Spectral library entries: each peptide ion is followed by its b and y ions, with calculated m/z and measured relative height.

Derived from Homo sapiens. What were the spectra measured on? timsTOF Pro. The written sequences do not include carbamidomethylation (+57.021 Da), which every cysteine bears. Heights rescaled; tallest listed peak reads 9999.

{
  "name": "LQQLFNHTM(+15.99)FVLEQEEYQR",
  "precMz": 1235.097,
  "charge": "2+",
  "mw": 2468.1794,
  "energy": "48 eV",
  "mz": [1375.683, 1340.648, 1094.511, 981.427, 881.463, 370.208],
  "h": [2403, 9999, 8061, 4807, 853, 4650],
  "ion": ["b11", "y10", "y8", "y7", "b7", "b3"]
}

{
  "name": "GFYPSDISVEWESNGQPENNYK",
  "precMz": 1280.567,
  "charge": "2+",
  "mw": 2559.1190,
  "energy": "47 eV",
  "mz": [1281.579, 1279.555, 1063.480, 949.437, 780.356, 764.357, 667.272],
  "h": [756, 7143, 6469, 7900, 5126, 9999, 5712],
  "ion": ["b11", "y11", "y9", "y8", "b7", "y6", "b6"]
}

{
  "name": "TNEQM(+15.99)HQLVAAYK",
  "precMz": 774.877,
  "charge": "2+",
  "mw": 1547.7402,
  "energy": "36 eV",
  "mz": [1239.579, 1168.542, 1097.504, 885.352, 757.293, 620.234, 551.319, 381.213],
  "h": [6962, 3852, 4221, 3481, 9999, 7631, 6074, 5556],
  "ion": ["b11", "b10", "b9", "b7", "b6", "b5", "y5", "y3"]
}

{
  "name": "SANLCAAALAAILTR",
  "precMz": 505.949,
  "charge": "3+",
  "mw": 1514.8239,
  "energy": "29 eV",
  "mz": [1130.635, 970.604, 828.530, 759.345, 757.493, 688.308, 644.409, 617.271, 573.372, 502.335, 389.251],
  "h": [5283, 3161, 4353, 3781, 5024, 6425, 9999, 4611, 4506, 6581, 4560],
  "ion": ["y11", "y10", "y8", "b8", "y7", "b7", "y6", "b6", "y5", "y4", "y3"]
}

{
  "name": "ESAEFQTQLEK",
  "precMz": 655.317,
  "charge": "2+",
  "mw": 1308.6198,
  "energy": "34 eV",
  "mz": [1180.584, 1093.552, 1022.515, 893.473, 746.404, 618.346, 417.162, 389.239],
  "h": [4709, 3225, 2710, 4128, 7162, 6581, 1742, 9999],
  "ion": ["y10", "y9", "y8", "y7", "y6", "y5", "b4", "y3"]
}

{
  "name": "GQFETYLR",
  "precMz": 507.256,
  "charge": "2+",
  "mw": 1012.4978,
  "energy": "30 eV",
  "mz": [828.425, 681.357, 552.314, 451.266, 288.203],
  "h": [9999, 8647, 9828, 2534, 3095],
  "ion": ["y6", "y5", "y4", "y3", "y2"]
}

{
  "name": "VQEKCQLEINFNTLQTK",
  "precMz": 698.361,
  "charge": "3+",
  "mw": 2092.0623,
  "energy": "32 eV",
  "mz": [1608.805, 1078.589, 1015.488, 973.986, 965.505, 851.462, 752.367, 724.891, 704.394, 695.345, 590.351, 508.247, 489.303, 376.219, 357.177, 248.160],
  "h": [2868, 4262, 5410, 4016, 6640, 5737, 7377, 6967, 6801, 5981, 5820, 9999, 6557, 6723, 6640, 6474],
  "ion": ["y13", "y9", "b8", "b16^2", "y8", "y7", "b12^2", "y12^2", "y6", "b11^2", "y5", "b8^2", "y4", "y3", "b3", "y2"]
}

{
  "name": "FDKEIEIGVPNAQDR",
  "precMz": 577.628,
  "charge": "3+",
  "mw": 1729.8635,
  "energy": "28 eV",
  "mz": [932.472, 856.427, 762.367, 700.337, 603.284, 520.240, 489.242, 400.206],
  "h": [7153, 6352, 7226, 7372, 7299, 657, 9999, 8539],
  "ion": ["b8", "y8", "b6", "y6", "y5", "b4", "y4", "y7^2"]
}

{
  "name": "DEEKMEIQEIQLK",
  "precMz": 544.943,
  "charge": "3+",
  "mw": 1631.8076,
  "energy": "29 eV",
  "mz": [875.382, 871.525, 762.297, 759.398, 758.441, 694.876, 630.382, 623.287, 566.308, 502.214, 501.340, 374.119],
  "h": [4206, 4482, 3310, 3171, 5517, 8964, 6689, 4069, 2069, 6342, 7035, 9999],
  "ion": ["b7", "y7", "b6", "y12^2", "y6", "y11^2", "y5", "b10^2", "y9^2", "b4", "y4", "b3"]
}

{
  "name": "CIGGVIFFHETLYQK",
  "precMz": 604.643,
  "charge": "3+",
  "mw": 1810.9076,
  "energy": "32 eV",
  "mz": [1212.605, 1065.536, 918.468, 833.408, 826.446, 781.409, 769.904, 741.393, 663.348, 652.366, 606.806, 600.317, 533.272, 459.738, 438.235],
  "h": [7699, 3813, 4389, 5322, 7983, 3740, 7411, 8129, 6332, 5541, 9999, 6113, 7768, 9926, 8490],
  "ion": ["y9", "y8", "y7", "b14^2", "y14^2", "y6", "y13^2", "y12^2", "y10^2", "y5", "y9^2", "b6", "y8^2", "y7^2", "y3"]
}